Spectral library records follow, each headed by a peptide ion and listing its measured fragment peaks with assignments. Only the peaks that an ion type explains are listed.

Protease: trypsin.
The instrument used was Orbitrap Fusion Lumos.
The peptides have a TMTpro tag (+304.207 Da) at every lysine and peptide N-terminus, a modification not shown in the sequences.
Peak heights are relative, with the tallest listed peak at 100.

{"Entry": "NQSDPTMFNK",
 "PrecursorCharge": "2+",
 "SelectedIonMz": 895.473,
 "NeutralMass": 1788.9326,
 "mz_array": [305.2148, 391.2605, 419.2578, 451.3201, 519.3198, 547.3164, 565.3618, 606.3536, 634.3475, 712.4325, 732.3501, 749.3746, 843.4712, 886.4689, 886.9603, 947.4801, 1023.5616, 1024.5469, 1041.5723, 1078.5194, 1156.6078, 1225.5831, 1243.6318, 1339.6248],
 "intensity_array": [11, 5, 22, 25, 6, 11, 19, 7, 11, 25, 9, 100, 13, 10, 14, 8, 5, 8, 81, 16, 11, 13, 7, 9],
 "label": ["cleaved tag", "a1", "b1", "y1", "a2", "b2", "y2", "a3", "b3", "y3", "b4-NH3", "b4", "y4", "p-H2O(2+)", "p-NH3(2+)", "b6", "y6-H2O", "y6-NH3", "y6", "b7", "y7", "b8", "y8", "b9"]}
Estimated confidence: 99%